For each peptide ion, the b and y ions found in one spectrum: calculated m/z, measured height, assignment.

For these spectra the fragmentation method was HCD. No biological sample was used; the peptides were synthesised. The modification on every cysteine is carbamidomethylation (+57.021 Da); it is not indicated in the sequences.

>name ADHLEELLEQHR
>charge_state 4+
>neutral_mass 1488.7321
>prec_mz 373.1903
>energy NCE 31
Ion m/z|height|ion
569.28|100|y4
175.12|63|y1
341.69|60|y5++
440.24|59|y3
324.13|42|b3
682.36|41|y5
566.26|29|b5
312.18|25|y2
285.14|23|y4++
473.57|19|y11+++
437.21|18|b4
398.23|17|y6++
695.30|17|b6
156.59|10|y2++
462.75|8|y7++
808.38|7|b7
435.23|6|y10+++
348.15|6|b6++
795.45|5|y6
283.63|5|b5++
228.13|4|y5+++
583.81|4|y9++
219.11|3|b4++
404.70|3|b7++
220.62|3|y3++
265.82|2|y6+++
527.27|2|y8++
924.49|1|y7
461.24|1|b8++
439.21|1|b11+++

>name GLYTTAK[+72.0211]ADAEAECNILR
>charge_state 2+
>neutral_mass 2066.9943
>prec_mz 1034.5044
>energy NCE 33
Ion m/z|height|ion
175.12|100|y1
334.18|40|b3
435.22|28|b4
288.20|25|y2
171.11|23|b2
515.33|21|y4
607.31|13|b6

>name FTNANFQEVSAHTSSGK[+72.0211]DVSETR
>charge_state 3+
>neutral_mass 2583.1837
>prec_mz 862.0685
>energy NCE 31
Ion m/z|height|ion
1076.00|100|y19++
767.36|71|y14++
1137.54|65|y10
1018.98|63|y18++
1050.51|61|y9
881.42|56|y16++
1168.54|55|y21++
249.12|48|b2
591.31|48|y5
175.12|47|y1
1111.52|46|y20++
1375.64|38|y12
816.89|37|y15++
1533.71|36|y14
492.24|34|y4
1138.52|33|b10
363.17|32|b3
434.20|31|b4
767.85|29|b14++
1534.69|28|b14
945.45|28|y17++
276.17|28|y2
1238.59|27|y11
706.34|25|y6
688.33|22|y12++
405.21|18|y3
1051.48|18|b9
1761.82|16|y16
963.47|15|y8
997.45|15|b18++
823.37|14|b7
1446.68|7|y13
723.84|7|y13++
548.25|6|b5
1346.61|6|b12
724.33|6|b13++
695.31|5|b6
1632.78|3|y15
839.88|3|b16++
296.16|2|y5++
1219.06|1|y22++
619.80|1|y11++
482.24|1|y8++

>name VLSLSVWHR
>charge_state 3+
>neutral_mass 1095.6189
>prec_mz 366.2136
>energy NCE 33
Ion m/z|height|ion
684.36|100|y5
498.26|61|y3
175.12|47|y1
312.18|27|y2
597.33|27|y4
884.47|17|y7
797.44|15|y6
213.16|7|b2
299.17|5|y4++
342.68|4|y5++
249.63|4|y3++
300.19|3|b3

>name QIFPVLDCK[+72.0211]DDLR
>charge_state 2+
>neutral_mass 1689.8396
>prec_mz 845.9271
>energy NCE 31
Ion m/z|height|ion
242.15|100|b2
288.20|88|y2
175.12|87|y1
389.22|32|b3
403.23|30|y3
651.82|3|y10++
644.82|3|b10++
813.45|1|b7
1288.62|1|b10
781.90|1|y12++

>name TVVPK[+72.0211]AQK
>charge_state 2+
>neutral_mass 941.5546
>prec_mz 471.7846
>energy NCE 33
Ion m/z|height|ion
643.38|100|y5
201.12|78|b2
742.45|49|y6
322.19|24|y5++
147.11|24|y1
346.21|17|y3
275.17|10|y2
546.32|10|y4
371.73|7|y6++
397.24|5|b4
300.19|4|b3

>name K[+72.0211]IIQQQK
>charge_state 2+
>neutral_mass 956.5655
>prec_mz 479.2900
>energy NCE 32
Ion m/z|height|ion
644.37|100|y5
314.21|36|b2
757.46|21|y6
147.11|20|y1
531.29|20|y4
403.23|14|y3
427.29|12|b3
275.17|11|y2
683.41|3|b5
555.35|2|b4
322.69|2|y5++
278.18|2|b4++
811.47|1|b6
342.21|1|b5++
406.24|1|b6++
379.23|1|y6++

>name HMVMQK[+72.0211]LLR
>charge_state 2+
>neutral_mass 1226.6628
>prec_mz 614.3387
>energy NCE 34
Ion m/z|height|ion
959.57|100|y7
1090.61|72|y8
269.11|52|b2
860.50|40|y6
175.12|17|y1
729.46|9|y5
368.18|8|b3
601.40|6|y4
288.20|5|y2
401.29|3|y3
827.39|3|b6
940.47|2|b7
499.22|2|b4
627.27|2|b5

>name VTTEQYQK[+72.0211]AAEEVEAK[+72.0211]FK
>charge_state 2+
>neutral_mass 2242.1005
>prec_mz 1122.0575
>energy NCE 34
Ion m/z|height|ion
294.18|100|y2
565.33|96|y4
1193.60|84|y10
494.30|68|y3
1122.57|56|y9
1393.72|54|y11
694.38|49|y5
1051.53|41|y8
201.12|38|b2
793.45|38|y6
922.49|34|y7
147.11|23|y1
1684.84|18|y13
302.17|16|b3
431.21|15|b4
1521.78|14|y12
722.34|13|b6

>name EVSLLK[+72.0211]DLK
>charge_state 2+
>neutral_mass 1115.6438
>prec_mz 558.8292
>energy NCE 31
Ion m/z|height|ion
688.42|100|y5
575.34|90|y4
147.11|75|y1
260.20|30|y2
316.15|26|b3
229.12|24|b2
429.23|17|b4
542.32|15|b5
344.72|8|y5++
288.17|2|y4++
485.78|1|b8++

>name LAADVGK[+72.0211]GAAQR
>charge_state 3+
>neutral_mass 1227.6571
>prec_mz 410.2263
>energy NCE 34
Ion m/z|height|ion
759.41|100|y7
175.12|90|y1
380.21|47|y7++
303.18|37|y2
429.74|36|y8++
185.13|30|b2
522.78|24|y10++
487.26|17|y9++
351.70|15|y6++
702.39|14|y6
558.29|13|y11++
973.51|13|y9
858.48|12|y8
256.17|4|b3

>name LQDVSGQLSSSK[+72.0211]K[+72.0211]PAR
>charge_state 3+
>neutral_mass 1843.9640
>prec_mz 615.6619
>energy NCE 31
Ion m/z|height|ion
343.21|100|y3
175.12|94|y1
543.32|76|y4
242.15|70|b2
1004.54|44|y8
830.47|41|y6
357.18|36|b3
917.51|30|y7
272.17|18|y4++
456.25|15|b4
802.42|13|y14++
841.44|13|b8
172.11|13|y3++
728.36|13|b7
600.30|10|b6
415.74|8|y6++
1102.54|8|b11
1117.62|4|y9
372.22|3|y5++
502.77|2|y8++
1245.68|1|y10

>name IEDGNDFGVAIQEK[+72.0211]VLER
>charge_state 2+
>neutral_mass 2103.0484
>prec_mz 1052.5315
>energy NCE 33
Ion m/z|height|ion
1157.65|100|y9
1313.74|80|y11
973.53|45|y7
1086.62|38|y8
175.12|37|y1
1460.81|31|y12
1256.72|22|y10
845.47|17|y6
417.25|16|y3
716.43|14|y5
1575.84|14|y13
516.31|11|y4
304.16|11|y2
243.13|8|b2
358.16|4|b3
1746.90|4|y15
644.25|4|b6
848.34|3|b8
1861.93|2|y16
1689.88|2|y14